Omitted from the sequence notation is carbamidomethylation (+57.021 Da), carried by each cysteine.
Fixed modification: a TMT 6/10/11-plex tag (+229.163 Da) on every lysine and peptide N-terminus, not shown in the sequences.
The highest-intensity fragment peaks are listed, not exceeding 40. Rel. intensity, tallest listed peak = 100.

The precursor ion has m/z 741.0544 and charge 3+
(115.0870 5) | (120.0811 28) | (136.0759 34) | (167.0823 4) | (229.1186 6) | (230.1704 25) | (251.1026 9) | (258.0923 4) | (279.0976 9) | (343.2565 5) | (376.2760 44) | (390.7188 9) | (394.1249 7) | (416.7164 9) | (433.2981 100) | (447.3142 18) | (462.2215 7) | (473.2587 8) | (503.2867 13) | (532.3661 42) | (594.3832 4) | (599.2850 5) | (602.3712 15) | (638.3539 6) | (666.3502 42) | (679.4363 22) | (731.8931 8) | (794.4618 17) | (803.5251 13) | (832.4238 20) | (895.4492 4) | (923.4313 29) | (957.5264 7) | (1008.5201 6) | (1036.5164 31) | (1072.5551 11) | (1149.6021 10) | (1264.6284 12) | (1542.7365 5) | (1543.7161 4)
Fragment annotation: y2 = 433.2981 | y1 = 376.2760 | y3 = 532.3661 | b3 = 666.3502 | Y immonium = 136.0759 | b6 = 1036.5164 | b5 = 923.4313 | F immonium = 120.0811 | whole tag = 230.1704 | y4 = 679.4363 | y5 = 794.4618 | b2 = 503.2867 | b8 = 1264.6284 | y7 = 1072.5551 | b7 = 1149.6021 | internal-DY-28 = 251.1026 | internal-DY = 279.0976 | internal-DYD = 394.1249 | y6 = 957.5264 | a6 = 1008.5201 | internal-ID = 229.1186 | a3 = 638.3539 | internal-PCLID = 599.2850 | b1 = 343.2565 | internal-PC = 258.0923
Peptide call: LCYPCLIDYDFVGK
P(correct): 0.99
Modifications: only the fixed ones; Chemical formula: C97[13C]8H159N19[15N]2O27S2; Backbone bonds with an ion: 12 of 13; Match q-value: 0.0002; Order not fixed by the main ion series: P4-C5

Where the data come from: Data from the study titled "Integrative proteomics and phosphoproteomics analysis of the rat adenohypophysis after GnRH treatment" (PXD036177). The sample was taken from Rattus norvegicus. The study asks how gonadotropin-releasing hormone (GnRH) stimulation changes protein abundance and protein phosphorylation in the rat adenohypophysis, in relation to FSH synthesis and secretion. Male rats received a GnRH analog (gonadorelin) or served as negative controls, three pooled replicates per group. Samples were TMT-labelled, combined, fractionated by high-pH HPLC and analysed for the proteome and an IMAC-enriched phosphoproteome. Experimental condition: material: adenohypophysis; multiplexed conditions: negative control and GnRH (gonadorelin) treated. The protein sample was treated with trypsin for digestion. The instrument was Q Exactive HF, and the fragmentation method was HCD.